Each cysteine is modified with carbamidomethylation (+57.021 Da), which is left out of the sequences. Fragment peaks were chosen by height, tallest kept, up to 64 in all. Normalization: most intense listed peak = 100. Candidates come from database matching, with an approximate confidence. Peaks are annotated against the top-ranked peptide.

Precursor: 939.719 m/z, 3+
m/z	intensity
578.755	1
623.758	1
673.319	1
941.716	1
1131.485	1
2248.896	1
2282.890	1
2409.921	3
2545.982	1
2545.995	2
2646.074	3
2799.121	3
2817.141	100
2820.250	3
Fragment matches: {"1131.485": "y(9)", "623.758": "y(10)^2+", "2248.896": "y(18)", "2545.995": "y(20)", "2282.890": "b(19)", "2817.141": "prec"}
Possible sequences:
  TAVHCSVHDFQCEDGECIHSSWR (weak)

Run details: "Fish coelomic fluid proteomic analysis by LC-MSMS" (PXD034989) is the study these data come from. Proteolysis was carried out with trypsin. Which instrument? timsTOF Pro.